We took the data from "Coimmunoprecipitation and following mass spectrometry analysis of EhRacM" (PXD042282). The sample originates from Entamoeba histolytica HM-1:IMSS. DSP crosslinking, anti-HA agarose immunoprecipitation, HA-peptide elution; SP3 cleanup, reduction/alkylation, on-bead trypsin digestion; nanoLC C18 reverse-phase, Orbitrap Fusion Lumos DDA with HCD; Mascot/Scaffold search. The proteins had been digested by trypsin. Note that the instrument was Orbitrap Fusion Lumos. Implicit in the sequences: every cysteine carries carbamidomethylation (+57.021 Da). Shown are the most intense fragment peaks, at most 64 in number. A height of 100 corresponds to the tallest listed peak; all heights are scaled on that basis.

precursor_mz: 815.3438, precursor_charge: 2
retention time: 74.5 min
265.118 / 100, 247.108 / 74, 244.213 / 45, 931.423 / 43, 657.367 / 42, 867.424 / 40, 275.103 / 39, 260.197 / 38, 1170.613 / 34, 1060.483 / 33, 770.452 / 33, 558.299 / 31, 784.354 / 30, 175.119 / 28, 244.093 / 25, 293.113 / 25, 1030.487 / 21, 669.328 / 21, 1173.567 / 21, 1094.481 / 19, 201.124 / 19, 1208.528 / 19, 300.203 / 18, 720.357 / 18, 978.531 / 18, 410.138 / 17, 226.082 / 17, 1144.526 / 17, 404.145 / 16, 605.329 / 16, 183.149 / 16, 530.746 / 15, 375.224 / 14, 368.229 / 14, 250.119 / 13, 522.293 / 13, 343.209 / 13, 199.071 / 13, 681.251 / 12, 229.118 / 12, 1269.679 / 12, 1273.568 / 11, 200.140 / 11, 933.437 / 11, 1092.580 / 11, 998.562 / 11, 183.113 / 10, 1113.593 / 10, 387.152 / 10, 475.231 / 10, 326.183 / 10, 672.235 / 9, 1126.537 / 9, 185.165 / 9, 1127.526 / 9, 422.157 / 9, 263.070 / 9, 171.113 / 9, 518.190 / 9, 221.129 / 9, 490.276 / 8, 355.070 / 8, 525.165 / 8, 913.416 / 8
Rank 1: EYENYFDM(ox)FDLK
How sure: 99%
Modifications: oxidation on M8; Bond coverage: 9 of 11; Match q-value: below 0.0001; Measured neutral mass: 1628.673 Da
Assignments:
260.197,y2 +LK
375.224,y3 +D
522.293,y4 +F
669.328,y5 +M(ox)
784.354,y6 +D
931.423,y7 +F
1094.481,y8 +Y
1208.528,y9 +N
293.113,b2 +EY
422.157,b3 +E
605.329,y5-CH4SO
720.357,y6-CH4SO
867.424,y7-CH4SO
913.416,y7-H2O
1030.487,y8-CH4SO
1144.526,y9-CH4SO
1273.568,y10-CH4SO
275.103,b2-H2O
404.145,b3-H2O
518.190,b4-H2O
681.251,b5-H2O
265.118,a2
410.138,internal FDM(ox)
525.165,internal DM(ox)FD